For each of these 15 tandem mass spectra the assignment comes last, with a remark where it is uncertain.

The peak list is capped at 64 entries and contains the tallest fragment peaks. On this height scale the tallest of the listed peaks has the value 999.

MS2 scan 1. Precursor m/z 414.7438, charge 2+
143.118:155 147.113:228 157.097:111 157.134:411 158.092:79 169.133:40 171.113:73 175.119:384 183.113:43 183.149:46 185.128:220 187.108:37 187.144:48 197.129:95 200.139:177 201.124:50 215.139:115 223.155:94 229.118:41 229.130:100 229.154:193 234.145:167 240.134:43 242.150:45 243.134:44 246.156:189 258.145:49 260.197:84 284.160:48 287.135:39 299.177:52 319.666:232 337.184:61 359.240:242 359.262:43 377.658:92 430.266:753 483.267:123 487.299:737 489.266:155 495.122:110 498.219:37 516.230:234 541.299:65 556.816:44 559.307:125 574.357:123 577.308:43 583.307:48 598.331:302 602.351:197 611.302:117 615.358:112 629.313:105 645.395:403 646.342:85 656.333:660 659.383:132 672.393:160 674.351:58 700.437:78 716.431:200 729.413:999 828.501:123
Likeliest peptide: VGLEPVSK
ID confidence: secure
Modified residues: none | Backbone bonds with an ion: 6 of 7 | Protein's organism: Mus musculus | Measured neutral mass: 827.473 Da
Interpreted peaks:
mz,ion
147.113,y1
234.145,y2
430.266,y4
559.307,y5
672.393,y6
729.413,y7
157.097,b2
541.299,y5-H2O
284.160,internal-PVS

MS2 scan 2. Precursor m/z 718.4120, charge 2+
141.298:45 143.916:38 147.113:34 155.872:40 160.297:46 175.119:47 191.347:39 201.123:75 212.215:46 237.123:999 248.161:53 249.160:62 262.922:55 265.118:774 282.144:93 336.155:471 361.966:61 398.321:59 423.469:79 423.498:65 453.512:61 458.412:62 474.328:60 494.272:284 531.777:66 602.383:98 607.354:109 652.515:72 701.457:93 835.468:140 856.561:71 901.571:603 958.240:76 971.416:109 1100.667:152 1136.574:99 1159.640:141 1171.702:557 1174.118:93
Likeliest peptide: TYAAQSLVQLLTK
ID confidence: secure
Modified residues: none | Backbone bonds with an ion: 8 of 12 | Protein's organism: Mus musculus | Measured neutral mass: 1434.809 Da
Interpreted peaks:
mz,ion
147.113,y1
248.161,y2
474.328,y4
602.383,y5
701.457,y6
901.571,y8
1100.667,y10
1171.702,y11
265.118,b2
336.155,b3
237.123,a2
201.123,internal-SL

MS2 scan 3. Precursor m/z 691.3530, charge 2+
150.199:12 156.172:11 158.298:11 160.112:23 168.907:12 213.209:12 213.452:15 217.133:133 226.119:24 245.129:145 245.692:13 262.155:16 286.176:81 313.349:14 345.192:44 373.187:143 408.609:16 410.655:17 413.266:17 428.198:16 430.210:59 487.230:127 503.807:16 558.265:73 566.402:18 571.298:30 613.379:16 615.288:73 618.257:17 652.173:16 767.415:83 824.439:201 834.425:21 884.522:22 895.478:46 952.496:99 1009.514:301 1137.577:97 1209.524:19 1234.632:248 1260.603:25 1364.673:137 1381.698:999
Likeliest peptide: MLGADAVVQGHAGR
ID confidence: uncertain
Measured neutral mass: 1380.691 Da
Interpreted peaks:
mz,ion
1009.514,y10
1137.577,y12
245.129,b2
373.187,b4
217.133,a2
1381.698,p

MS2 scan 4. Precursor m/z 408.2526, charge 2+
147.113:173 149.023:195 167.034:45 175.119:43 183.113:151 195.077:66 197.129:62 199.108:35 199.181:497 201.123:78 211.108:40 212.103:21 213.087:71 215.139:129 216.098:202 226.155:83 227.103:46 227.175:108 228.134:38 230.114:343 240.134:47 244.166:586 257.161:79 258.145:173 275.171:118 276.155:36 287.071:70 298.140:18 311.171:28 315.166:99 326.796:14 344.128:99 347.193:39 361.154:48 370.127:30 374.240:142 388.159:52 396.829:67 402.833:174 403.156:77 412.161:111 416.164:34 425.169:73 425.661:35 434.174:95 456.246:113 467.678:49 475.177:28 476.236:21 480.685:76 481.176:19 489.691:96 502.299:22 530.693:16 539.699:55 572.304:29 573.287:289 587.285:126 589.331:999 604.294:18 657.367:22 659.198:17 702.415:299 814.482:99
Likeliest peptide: IISQVQK
ID confidence: secure
Modified residues: none | Backbone bonds with an ion: 6 of 6 | Protein's organism: Mus musculus | Measured neutral mass: 814.491 Da
Interpreted peaks:
mz,ion
147.113,y1
275.171,y2
374.240,y3
502.299,y4
589.331,y5
702.415,y6
227.175,b2
257.161,y2-H2O
258.145,y2-NH3
572.304,y5-NH3
199.181,a2
315.166,internal-SQV

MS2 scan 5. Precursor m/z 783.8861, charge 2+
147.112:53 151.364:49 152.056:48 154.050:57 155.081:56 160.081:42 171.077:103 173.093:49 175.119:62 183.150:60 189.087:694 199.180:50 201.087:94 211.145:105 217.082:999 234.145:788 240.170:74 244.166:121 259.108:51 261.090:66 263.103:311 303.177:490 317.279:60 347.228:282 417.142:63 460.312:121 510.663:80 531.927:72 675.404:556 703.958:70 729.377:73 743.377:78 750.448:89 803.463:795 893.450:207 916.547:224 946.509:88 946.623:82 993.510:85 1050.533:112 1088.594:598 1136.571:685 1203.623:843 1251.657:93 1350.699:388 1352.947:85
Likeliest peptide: SEFDGDLQSQLLSK
ID confidence: secure
Modified residues: none | Backbone bonds with an ion: 10 of 13 | Protein's organism: Mus musculus | Measured neutral mass: 1565.758 Da
Interpreted peaks:
mz,ion
147.112,y1
234.145,y2
347.228,y3
460.312,y4
675.404,y6
803.463,y7
916.547,y8
1088.594,y10
1203.623,y11
1350.699,y12
217.082,b2
189.087,a2
263.103,internal-FD

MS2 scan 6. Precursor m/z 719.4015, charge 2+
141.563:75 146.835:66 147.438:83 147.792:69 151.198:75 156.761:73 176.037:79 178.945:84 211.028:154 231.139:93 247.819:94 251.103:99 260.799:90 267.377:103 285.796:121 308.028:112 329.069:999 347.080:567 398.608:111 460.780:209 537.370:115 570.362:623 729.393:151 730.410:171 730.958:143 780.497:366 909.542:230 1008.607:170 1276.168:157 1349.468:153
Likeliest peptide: SGDGIVEPIPLNVK
ID confidence: probable
Modified residues: none | Backbone bonds with an ion: 4 of 13 | Protein's organism: Mus musculus | Measured neutral mass: 1436.788 Da
Interpreted peaks:
mz,ion
570.362,y5
780.497,y7
909.542,y8
1008.607,y9

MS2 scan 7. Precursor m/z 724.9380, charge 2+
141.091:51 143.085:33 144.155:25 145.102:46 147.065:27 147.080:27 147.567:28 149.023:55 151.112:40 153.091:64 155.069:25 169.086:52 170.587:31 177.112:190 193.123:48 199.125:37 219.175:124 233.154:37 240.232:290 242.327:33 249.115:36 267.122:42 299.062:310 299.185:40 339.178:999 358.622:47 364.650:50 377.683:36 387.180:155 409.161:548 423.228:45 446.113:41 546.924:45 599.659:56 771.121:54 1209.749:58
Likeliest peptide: [Gln->pyro-Glu]-QARSLQAVPRLVK
ID confidence: uncertain
Measured neutral mass: 1447.861 Da
Interpreted peaks:
mz,ion
339.178,b3

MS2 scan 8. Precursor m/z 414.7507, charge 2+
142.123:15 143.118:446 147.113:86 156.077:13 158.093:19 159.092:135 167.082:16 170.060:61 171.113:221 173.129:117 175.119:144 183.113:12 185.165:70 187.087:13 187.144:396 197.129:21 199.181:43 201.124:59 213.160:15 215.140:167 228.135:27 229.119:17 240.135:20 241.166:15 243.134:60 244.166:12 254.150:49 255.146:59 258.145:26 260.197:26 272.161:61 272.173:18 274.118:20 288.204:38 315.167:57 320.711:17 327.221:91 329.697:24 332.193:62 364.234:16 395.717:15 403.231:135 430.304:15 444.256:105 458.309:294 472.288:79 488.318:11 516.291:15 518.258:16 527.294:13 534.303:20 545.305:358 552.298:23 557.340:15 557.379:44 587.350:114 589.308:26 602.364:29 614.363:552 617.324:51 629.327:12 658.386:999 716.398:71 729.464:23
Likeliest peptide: TLGIATPR
ID confidence: secure
Modified residues: none | Backbone bonds with an ion: 5 of 7 | Protein's organism: Mus musculus | Measured neutral mass: 827.487 Da
Interpreted peaks:
mz,ion
175.119,y1
272.173,y2
444.256,y4
614.363,y6
215.140,b2
272.161,b3
158.093,y1-NH3
255.146,y2-NH3
197.129,b2-H2O
254.150,b3-H2O
187.144,a2
244.166,a3

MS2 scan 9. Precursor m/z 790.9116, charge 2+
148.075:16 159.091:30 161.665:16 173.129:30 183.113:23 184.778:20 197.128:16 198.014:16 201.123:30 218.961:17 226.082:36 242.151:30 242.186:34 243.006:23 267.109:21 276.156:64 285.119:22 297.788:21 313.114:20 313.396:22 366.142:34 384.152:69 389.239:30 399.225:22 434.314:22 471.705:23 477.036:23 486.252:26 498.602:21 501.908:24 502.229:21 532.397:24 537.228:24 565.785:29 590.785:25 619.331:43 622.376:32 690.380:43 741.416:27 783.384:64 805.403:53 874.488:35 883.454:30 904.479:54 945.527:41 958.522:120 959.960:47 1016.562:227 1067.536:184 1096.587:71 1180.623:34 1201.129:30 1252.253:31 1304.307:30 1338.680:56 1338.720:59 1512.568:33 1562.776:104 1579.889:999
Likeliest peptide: YGGSTVAAGVVTEIKE
ID confidence: probable
Modified residues: none | Backbone bonds with an ion: 6 of 15 | Protein's organism: Mus musculus | Measured neutral mass: 1579.809 Da
Interpreted peaks:
mz,ion
276.156,y2
389.239,y3
619.331,y5
874.488,y8
945.527,y9
1016.562,y10

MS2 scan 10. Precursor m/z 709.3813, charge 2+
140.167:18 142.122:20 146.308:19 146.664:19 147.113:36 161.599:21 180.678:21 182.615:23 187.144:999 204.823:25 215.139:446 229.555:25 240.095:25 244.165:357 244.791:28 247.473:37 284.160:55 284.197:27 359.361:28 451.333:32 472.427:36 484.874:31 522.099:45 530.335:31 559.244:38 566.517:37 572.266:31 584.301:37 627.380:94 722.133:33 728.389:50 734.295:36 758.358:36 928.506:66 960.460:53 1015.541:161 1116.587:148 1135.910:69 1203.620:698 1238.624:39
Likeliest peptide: TLSTSSIQNEIPK
ID confidence: secure
Modified residues: none | Backbone bonds with an ion: 7 of 12 | Protein's organism: Mus musculus | Measured neutral mass: 1416.748 Da
Interpreted peaks:
mz,ion
147.113,y1
244.165,y2
728.389,y6
928.506,y8
1015.541,y9
1116.587,y10
1203.620,y11
215.139,b2
284.160,b3-H2O
187.144,a2

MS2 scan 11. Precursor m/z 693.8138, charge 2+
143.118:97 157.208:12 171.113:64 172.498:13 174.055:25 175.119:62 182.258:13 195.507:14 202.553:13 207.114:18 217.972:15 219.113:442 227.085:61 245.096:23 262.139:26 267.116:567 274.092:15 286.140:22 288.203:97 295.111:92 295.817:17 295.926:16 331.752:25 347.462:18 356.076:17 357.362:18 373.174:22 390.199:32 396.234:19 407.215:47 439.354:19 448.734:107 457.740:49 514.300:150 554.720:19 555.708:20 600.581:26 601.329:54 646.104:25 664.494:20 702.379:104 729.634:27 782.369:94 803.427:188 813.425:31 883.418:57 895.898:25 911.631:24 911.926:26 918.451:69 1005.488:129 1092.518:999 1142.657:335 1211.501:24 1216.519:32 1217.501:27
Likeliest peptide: YMSSDTTSPELR
ID confidence: secure
Modified residues: none | Backbone bonds with an ion: 9 of 11 | Protein's organism: Mus musculus | Measured neutral mass: 1385.613 Da
Interpreted peaks:
mz,ion
175.119,y1
288.203,y2
514.300,y4
601.329,y5
702.379,y6
803.427,y7
918.451,y8
1005.488,y9
1092.518,y10
295.111,b2
267.116,a2
286.140,internal-TSP

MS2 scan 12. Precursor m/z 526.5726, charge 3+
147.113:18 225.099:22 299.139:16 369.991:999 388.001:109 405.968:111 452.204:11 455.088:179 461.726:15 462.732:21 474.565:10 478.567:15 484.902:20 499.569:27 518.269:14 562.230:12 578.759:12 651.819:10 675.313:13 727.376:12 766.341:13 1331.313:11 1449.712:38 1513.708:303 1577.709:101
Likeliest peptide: RM[Oxidation]EELHSQEM[Oxidation]QK
ID confidence: probable
Modified residues: oxidation on M2 and oxidation on M10 | Backbone bonds with an ion: 5 of 11 | Protein's organism: Mus musculus | Measured neutral mass: 1576.696 Da
Interpreted peaks:
mz,ion
147.113,y1
766.341,y6
452.204,y7^2
562.230,b4
675.313,b5
578.759,b9^2
1577.709,p

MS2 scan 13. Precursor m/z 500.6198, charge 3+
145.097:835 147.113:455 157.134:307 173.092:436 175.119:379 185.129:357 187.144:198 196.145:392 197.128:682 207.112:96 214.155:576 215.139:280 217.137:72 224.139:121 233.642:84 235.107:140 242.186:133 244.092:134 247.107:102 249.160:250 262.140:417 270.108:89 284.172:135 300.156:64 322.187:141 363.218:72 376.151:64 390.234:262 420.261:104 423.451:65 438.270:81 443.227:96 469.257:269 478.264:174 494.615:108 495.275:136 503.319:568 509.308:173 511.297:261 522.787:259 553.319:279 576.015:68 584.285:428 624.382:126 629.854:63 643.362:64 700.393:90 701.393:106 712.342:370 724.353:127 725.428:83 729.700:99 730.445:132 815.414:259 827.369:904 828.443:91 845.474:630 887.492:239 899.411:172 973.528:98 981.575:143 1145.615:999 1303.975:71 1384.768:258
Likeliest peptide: QIITAQDNIIKDK
ID confidence: secure
Modified residues: none | Backbone bonds with an ion: 10 of 12 | Protein's organism: Mus musculus | Measured neutral mass: 1498.838 Da
Interpreted peaks:
mz,ion
147.113,y1
262.140,y2
390.234,y3
503.319,y4
730.445,y6
845.474,y7
973.528,y8
522.787,y9^2
1145.615,y10
629.854,y11^2
828.443,y7-NH3
478.264,y8-H2O^2
224.139,b2-H2O
438.270,b4-H2O
509.308,b5-H2O
214.155,a2
494.615,p-H2O^3

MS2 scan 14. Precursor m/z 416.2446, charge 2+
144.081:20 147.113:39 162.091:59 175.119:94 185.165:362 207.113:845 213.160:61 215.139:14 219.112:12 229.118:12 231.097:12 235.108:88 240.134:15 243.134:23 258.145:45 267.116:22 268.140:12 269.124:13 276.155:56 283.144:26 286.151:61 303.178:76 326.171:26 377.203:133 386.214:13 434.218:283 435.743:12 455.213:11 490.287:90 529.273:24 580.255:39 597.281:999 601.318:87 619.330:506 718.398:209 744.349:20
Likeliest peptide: LVELTEK
ID confidence: secure
Modified residues: none | Backbone bonds with an ion: 6 of 6 | Protein's organism: Mus musculus | Measured neutral mass: 830.475 Da
Interpreted peaks:
mz,ion
147.113,y1
276.155,y2
377.203,y3
490.287,y4
619.330,y5
718.398,y6
213.160,b2
258.145,y2-H2O
601.318,y5-H2O
185.165,a2

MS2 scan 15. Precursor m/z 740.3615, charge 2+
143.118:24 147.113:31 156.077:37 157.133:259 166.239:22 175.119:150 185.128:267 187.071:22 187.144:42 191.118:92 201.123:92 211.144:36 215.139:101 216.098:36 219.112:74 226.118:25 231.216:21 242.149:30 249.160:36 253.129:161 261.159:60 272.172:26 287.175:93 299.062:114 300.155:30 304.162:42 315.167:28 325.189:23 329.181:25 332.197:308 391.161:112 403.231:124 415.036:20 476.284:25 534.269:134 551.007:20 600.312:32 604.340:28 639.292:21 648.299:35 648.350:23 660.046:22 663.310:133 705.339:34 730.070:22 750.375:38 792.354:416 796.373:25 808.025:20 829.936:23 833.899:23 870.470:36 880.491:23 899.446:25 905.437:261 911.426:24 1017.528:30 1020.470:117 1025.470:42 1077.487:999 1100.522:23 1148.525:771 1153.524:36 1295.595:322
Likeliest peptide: ALFAGDIEEMVER
ID confidence: secure
Modified residues: none | Backbone bonds with an ion: 11 of 12 | Protein's organism: Mus musculus | Measured neutral mass: 1478.708 Da
Interpreted peaks:
mz,ion
175.119,y1
304.162,y2
534.269,y4
663.310,y5
792.354,y6
905.437,y7
1020.470,y8
1148.525,y10
1295.595,y11
648.299,y11^2
185.128,b2
332.197,b3
403.231,b4
1077.487,b10
639.292,y11-H2O^2
157.133,a2
191.118,internal-FA-CO
219.112,internal-FA
261.159,internal-LF
391.161,internal-FAGD

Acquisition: Organism of origin: Mus musculus. The sample was digested using trypsin. MS/MS acquired on Q Exactive HF. Multiply charged fragments may be listed at their singly charged m/z, since the data were charge-deconvoluted.